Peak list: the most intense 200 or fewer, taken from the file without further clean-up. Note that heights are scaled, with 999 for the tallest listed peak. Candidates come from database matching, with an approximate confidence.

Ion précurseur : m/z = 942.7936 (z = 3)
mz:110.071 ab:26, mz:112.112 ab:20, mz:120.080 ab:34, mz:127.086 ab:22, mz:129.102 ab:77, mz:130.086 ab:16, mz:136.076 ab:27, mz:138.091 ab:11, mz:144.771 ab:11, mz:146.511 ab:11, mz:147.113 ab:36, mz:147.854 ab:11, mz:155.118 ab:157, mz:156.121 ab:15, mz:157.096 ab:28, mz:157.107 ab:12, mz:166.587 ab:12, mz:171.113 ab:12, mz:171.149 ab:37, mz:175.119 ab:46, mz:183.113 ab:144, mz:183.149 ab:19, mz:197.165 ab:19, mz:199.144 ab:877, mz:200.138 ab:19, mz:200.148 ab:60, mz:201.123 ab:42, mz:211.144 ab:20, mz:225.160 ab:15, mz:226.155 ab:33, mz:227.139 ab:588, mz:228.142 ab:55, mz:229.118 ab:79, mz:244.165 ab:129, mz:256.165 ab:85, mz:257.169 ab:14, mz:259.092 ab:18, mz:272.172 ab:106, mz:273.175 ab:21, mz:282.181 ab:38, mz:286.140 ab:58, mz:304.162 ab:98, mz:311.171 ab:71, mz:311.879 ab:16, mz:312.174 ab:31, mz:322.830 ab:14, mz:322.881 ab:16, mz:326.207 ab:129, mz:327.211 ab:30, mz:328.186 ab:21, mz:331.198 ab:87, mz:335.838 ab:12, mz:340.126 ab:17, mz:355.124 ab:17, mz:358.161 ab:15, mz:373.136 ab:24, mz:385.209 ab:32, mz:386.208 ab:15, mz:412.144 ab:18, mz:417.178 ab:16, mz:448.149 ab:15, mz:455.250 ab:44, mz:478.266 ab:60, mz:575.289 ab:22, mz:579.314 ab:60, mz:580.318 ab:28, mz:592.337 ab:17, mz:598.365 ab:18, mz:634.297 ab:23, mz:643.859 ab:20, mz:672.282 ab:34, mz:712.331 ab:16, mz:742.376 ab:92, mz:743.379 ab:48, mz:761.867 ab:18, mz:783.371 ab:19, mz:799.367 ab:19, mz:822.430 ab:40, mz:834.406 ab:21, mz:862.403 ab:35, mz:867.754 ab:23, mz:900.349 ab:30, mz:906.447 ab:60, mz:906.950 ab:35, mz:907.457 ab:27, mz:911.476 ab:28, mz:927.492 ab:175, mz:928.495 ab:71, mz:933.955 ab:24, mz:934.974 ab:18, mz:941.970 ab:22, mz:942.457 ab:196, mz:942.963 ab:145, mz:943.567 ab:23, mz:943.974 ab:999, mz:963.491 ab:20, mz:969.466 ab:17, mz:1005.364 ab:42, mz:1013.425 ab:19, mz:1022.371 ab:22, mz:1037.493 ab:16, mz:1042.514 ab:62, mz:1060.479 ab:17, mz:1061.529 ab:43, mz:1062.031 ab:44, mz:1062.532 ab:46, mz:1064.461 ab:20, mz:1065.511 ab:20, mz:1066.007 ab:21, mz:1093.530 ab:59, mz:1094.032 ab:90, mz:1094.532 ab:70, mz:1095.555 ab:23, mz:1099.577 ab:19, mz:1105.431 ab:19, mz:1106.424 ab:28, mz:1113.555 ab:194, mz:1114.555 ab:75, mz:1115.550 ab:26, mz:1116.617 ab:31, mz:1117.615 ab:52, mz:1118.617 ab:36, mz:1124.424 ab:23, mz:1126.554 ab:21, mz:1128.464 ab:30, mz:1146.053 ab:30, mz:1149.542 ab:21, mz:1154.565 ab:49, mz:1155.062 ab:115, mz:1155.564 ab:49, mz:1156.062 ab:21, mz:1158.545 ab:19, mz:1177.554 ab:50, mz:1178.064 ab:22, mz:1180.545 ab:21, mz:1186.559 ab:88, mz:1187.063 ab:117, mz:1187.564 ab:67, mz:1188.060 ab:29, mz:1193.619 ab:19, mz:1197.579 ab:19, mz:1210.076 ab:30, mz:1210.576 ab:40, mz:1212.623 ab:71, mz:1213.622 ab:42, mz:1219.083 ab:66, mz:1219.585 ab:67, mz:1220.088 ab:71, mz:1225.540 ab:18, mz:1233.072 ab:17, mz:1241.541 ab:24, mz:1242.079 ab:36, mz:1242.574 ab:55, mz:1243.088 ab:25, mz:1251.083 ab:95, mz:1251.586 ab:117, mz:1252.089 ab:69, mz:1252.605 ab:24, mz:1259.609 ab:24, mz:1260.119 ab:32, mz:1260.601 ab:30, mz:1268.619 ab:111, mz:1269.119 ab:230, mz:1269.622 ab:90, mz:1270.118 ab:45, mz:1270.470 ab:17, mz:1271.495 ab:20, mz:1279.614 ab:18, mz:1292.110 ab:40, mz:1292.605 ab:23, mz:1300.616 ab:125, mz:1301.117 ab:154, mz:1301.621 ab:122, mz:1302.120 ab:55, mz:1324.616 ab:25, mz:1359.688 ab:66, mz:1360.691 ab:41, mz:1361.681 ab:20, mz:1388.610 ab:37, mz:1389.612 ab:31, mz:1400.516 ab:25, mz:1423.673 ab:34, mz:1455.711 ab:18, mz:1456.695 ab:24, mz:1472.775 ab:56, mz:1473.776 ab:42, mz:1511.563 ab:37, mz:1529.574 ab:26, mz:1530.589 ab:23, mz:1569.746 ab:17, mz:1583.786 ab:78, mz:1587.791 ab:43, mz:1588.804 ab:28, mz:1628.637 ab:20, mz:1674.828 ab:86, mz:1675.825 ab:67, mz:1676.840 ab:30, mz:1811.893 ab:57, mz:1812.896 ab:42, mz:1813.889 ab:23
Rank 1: (+26.02)-TVVEGEGGM(+15.99)IHSDIFVADGKYTFSPK - probable
Modifications: an acetaldehyde adduct on the N-terminus and oxidation on M9; Calculated monoisotopic mass: 2825.3582 Da; Error: +0.3 ppm; Observed mass: 2825.359 Da; Order taken from the database: T1-V2, G5-E6, G7-I10, G19-K20
Fragment assignments: 147.113 y1; 244.165 y2; 331.198 y3; 478.266 y4; 579.314 y5; 742.376 y6; 927.492 y8; 1042.514 y9; 1113.555 y10; 1212.623 y11; 1359.688 y12; 1472.775 y13; 1587.791 y14; 1674.828 y15; 1811.893 y16; 906.447 y16++; 1093.530 y20++; 1186.559 y22++; 1251.083 y23++; 1300.616 y24++; 227.139 b2; 326.207 b3; 455.250 b4; 1292.110 b24++; 129.102 y1-H2O; 130.086 y1-NH3; 226.155 y2-H2O; 157.096 y3-H2O++; 1095.555 y10-H2O; 1061.529 y20-CH4SO++; 1149.542 y21-NH3++; 1154.565 y22-CH4SO++; 1177.554 y22-H2O++; 1219.083 y23-CH4SO++; 1242.079 y23-H2O++; 1268.619 y24-CH4SO++; 199.144 a2; 171.113 internal-VA; 201.123 internal-VE-CO; 229.118 internal-VE; 286.140 internal-VEG; 328.186 internal-VVE; 340.126 internal-HSD; 373.136 internal-EGEG; 385.209 internal-VVEG; 110.071 Imm-H; 120.080 Imm-F; 136.076 Imm-Y; 200.148 a2 isotope; 228.142 b2 isotope; 327.211 b3 isotope; 580.318 y5 isotope; 743.379 y6 isotope; 906.950 y16++ isotope; 907.457 y16++ 2nd isotope; 928.495 y8 isotope; 1062.031 y20-CH4SO++ isotope; 1062.532 y20-CH4SO++ 2nd isotope; 1094.032 y20++ isotope; 1094.532 y20++ 2nd isotope; 1114.555 y10 isotope; 1115.550 y10 2nd isotope; 1155.062 y22-CH4SO++ isotope; 1155.564 y22-CH4SO++ 2nd isotope; 1156.062 y22-CH4SO++ 3rd isotope; 1178.064 y22-H2O++ isotope; 1187.063 y22++ isotope; 1187.564 y22++ 2nd isotope; 1188.060 y22++ 3rd isotope; 1213.622 y11 isotope; 1219.585 y23-CH4SO++ isotope; 1220.088 y23-CH4SO++ 2nd isotope; 1242.574 y23-H2O++ isotope; 1251.586 y23++ isotope; 1252.089 y23++ 2nd isotope; 1269.119 y24-CH4SO++ isotope; 1269.622 y24-CH4SO++ 2nd isotope; 1270.118 y24-CH4SO++ 3rd isotope; 1292.605 b24++ isotope; 1301.117 y24++ isotope; 1301.621 y24++ 2nd isotope; 1302.120 y24++ 3rd isotope; 1360.691 y12 isotope; 1473.776 y13 isotope; 1588.804 y14 isotope; 1675.825 y15 isotope; 1676.840 y15 2nd isotope; 1812.896 y16 isotope; 1813.889 y16 2nd isotope

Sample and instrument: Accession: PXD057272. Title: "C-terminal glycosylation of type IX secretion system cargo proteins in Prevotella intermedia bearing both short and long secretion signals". Origin (species): Prevotella intermedia ATCC 25611 = DSM 20706. Recorded for this sample: strain: ATCC 25611; medium: brain-heart infusion and tryptic soy broth with hemin, vitamin K and cysteine; time: 24 h growth. The proteins were cleaved with trypsin. The peptides were measured on Orbitrap Fusion Lumos.